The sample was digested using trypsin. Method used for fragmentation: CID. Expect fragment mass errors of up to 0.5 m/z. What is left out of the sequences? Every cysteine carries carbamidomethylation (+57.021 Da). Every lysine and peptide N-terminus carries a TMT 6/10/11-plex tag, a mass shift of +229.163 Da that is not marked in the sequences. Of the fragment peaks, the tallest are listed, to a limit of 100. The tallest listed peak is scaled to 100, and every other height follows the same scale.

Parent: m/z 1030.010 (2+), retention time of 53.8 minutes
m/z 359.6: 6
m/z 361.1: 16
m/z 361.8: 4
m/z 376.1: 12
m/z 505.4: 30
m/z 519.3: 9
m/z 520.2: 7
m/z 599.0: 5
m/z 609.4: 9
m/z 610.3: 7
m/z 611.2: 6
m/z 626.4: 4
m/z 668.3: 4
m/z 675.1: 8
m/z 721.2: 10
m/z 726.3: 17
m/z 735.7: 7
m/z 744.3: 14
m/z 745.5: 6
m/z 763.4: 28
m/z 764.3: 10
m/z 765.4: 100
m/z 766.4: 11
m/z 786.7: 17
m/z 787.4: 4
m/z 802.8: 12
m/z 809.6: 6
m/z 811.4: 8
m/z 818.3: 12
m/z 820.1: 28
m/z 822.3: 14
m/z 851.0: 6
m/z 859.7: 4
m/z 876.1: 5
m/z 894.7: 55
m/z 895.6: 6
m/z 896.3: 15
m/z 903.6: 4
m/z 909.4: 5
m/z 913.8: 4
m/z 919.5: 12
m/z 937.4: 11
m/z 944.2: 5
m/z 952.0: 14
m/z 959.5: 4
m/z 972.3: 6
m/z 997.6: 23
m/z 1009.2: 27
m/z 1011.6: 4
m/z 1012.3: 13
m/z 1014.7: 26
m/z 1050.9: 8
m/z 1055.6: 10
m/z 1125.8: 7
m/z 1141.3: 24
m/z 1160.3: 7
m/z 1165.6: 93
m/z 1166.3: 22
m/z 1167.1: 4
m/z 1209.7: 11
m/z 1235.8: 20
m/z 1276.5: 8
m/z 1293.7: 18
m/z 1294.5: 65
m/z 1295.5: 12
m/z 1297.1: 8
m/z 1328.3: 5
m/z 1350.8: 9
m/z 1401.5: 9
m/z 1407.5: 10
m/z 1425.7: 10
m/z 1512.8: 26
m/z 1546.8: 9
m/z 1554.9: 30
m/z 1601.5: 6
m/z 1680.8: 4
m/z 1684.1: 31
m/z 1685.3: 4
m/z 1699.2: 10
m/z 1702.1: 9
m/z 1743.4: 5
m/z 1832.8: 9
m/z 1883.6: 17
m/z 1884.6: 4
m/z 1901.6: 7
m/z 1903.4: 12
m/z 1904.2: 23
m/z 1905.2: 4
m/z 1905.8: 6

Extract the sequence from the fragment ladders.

The neutral mass is 2058.005 Da for the 2+ precursor at m/z 1030.010.

y series (read from the C-terminus; start 19.018, water plus a proton):
y1 376.1: +357.1 = K(+229.16)
y2 505.4: +129.3 = E
y3 668.3: +162.9 = Y
y4 765.4: +97.1 = P
y5 894.7: +129.3 = E
y? 1209.7: +315.0 = a mass that would fit E + W
y? 1425.7: +216.0 = a mass that would fit D + T, or E + S
y? 1512.8: +87.1 = S
Step from the final y ion to the whole peptide (MH+): 546.2 = a mass that would fit M + W, after taking off the terminal +229.16

With a proton (1.007) as the starting point, the b ladder from the N-terminus reads:
b1 361.1: +360.1 = M with the terminal +229.16
b? 763.4: +402.3 = a gap, not read here
b? 937.4: +174.0 = perhaps S + S
b? 1165.6: +228.2 = a mass that would fit D + L/I, or E + V, or M + P, or N + N
b? 1294.5: +128.9 = E
b? 1554.9: +260.4 = a mass that would fit E + M, or F + L/I, or L/I + M(+15.99), or P + Y
b? 1684.1: +129.2 = E
From: last b ion; to: whole peptide (MH+ - H2O); difference: 356.9 = K(+229.16)

Between the cleavages of b 361.1 and y 1512.8, by the precursor mass: 186.1 = W
Between the cleavages of b 763.4 and y 1425.7, by the precursor mass: 129.1 = E
Between the cleavages of b 763.4 and y 1209.7, by the precursor mass: 86.9 = S
Between the cleavages of b 937.4 and y 1209.7, by the precursor mass: 87.1 = S

Partial sequence: MWSESS(228.2 Da)EPYEK.

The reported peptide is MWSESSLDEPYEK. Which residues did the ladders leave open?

228.2 Da is LD, whose residues add up to 228.111.
Calculated mass 2058.002 Da; observed 2058.005 Da.

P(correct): 99%
Annotation: {"b1": 361.1, "y1": 376.1, "y2": 505.4, "a2": 519.3, "y3": 668.3, "b4": 763.4, "b4 M+1": 764.3, "y4": 765.4, "y4 M+1": 766.4, "a5": 822.3, "y5": 894.7, "y5 M+1": 895.6, "b6-18": 919.5, "b6": 937.4, "b8": 1165.6, "y8": 1209.7, "b9-18": 1276.5, "b9": 1294.5, "b9 M+1": 1295.5, "y10": 1425.7, "y11": 1512.8, "b11": 1554.9, "y12-18": 1680.8, "b12": 1684.1}